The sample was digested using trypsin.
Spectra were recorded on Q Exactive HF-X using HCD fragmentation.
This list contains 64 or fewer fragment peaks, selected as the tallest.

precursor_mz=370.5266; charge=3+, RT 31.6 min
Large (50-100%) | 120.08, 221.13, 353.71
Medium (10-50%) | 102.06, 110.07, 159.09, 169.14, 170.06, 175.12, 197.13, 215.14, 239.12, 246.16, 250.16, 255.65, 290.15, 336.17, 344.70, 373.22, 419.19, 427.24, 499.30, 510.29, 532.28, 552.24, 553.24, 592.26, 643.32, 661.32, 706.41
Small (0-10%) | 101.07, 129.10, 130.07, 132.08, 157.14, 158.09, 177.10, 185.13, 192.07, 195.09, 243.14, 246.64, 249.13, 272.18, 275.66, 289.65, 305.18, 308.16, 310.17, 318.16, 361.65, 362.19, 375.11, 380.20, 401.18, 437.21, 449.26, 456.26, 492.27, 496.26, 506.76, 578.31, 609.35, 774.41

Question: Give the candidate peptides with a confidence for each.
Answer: PTHLELEDR
How sure: 0.90

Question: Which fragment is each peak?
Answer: 102.06: immonium E, 110.07: immonium H, 158.09: y1-17, 175.12: y1, 289.65: b5(2+), 290.15: y2, 318.16: b3-18, 336.17: b3, 362.19: internal HLE-18, 380.20: internal HLE, 401.18: y3-18, 419.19: y3, 449.26: b4, 506.76: y8(2+), 532.28: y4, 578.31: b5, 643.32: y5-18, 661.32: y5, 774.41: y6

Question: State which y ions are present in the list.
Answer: y1, y2, y3, y4, y5, y6 and y8.

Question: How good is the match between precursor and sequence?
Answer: A theoretical m/z of 370.5244 puts the error at +6.0 ppm.